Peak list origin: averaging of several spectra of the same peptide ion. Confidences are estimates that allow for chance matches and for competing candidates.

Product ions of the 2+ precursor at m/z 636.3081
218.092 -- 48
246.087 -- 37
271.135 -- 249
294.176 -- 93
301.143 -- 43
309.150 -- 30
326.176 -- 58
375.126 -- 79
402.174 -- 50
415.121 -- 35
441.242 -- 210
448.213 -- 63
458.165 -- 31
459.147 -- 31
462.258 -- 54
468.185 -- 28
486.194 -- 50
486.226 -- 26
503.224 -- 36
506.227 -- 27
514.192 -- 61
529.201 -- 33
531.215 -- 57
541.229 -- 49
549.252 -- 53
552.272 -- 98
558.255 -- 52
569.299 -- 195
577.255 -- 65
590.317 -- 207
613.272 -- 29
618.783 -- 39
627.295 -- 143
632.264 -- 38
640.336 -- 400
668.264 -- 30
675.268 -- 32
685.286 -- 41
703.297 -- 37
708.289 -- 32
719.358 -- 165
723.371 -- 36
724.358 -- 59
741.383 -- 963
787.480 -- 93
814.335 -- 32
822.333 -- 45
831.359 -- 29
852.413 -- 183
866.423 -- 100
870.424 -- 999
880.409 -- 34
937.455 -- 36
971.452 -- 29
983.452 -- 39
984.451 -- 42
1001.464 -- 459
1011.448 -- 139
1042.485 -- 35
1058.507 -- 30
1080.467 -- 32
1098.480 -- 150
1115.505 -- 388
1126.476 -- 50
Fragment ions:
294.176 y2 +FK
441.242 y3 +F
569.299 y4 +Q
640.336 y5 +A
741.383 y6 +T
870.424 y7 +E
1001.464 y8 +M
1115.505 y9 +N
558.255 y9 2+
271.135 b3 +GVN
402.174 b4 +M
531.215 b5 +E
632.264 b6 +T
703.297 b7 +A
831.359 b8 +Q
552.272 y4-NH3
723.371 y6-H2O
724.358 y6-NH3
852.413 y7-H2O
983.452 y8-H2O
1098.480 y9-NH3
549.252 y9-H2O 2+
514.192 b5-NH3
685.286 b7-H2O
814.335 b8-NH3
503.224 a5
627.295 precursor-H2O 2+
218.092 internal NM-CO
246.087 internal NM
301.143 internal TAQ
375.126 internal NME
448.213 internal TAQF
984.451 y8-H2O isotope
Proposed sequence: GVNMETAQFFK
Certainty: 0.99
Modifications: none
Theoretical neutral mass: 1270.6016 Da
Matched intensity: 77%
Bonds covered: 8 of 10
Residues the ladder does not order: G1-V2, F10-K11

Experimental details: Organism: Zea mays. Fragmentation was done with CID.